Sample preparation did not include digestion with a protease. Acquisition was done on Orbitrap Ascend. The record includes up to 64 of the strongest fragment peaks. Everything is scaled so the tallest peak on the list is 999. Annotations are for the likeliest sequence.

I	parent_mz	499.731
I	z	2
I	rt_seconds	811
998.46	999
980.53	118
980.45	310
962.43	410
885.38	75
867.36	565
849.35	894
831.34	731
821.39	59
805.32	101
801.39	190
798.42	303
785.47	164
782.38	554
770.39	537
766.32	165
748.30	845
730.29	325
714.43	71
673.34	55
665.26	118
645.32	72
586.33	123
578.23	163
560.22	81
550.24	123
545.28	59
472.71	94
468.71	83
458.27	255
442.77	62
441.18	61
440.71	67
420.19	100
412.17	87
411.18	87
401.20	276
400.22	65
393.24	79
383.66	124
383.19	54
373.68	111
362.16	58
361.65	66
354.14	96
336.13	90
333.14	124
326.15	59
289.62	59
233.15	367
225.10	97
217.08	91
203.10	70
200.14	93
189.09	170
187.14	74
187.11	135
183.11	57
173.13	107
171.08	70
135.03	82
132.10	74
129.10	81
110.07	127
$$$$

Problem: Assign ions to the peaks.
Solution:
mz,ion
132.10,y(1)
233.15,y(2)
645.32,y(6)
782.38,y(7)
217.08,b(2)
354.14,b(3)
441.18,b(4)
578.23,b(5)
289.62,b(5) 2+
665.26,b(6)
333.14,b(6) 2+
766.32,b(7)
383.66,b(7) 2+
867.36,b(8)
336.13,b(3)-H2O
560.22,b(5)-H2O
748.30,b(7)-H2O
849.35,b(8)-H2O
189.09,a(2)
326.15,a(3)
550.24,a(5)
998.46,precursor
203.10,int TT
225.10,int HS
362.16,int HSH
110.07,imm. H

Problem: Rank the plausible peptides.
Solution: SEHSHSTTL
Certainty: confident

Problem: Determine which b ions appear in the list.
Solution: b2, b3, b4, b5, b6, b7 and b8.

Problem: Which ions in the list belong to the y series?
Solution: y1, y2, y6 and y7.

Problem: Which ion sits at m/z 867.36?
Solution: Ion: b(8). m/z: 867.36. Corresponds to the first 8 residues (SEHSHSTT), charge 1+.

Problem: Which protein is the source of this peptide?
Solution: Integrin beta-4 (ITGB4, P16144), residues 1498 to 1506.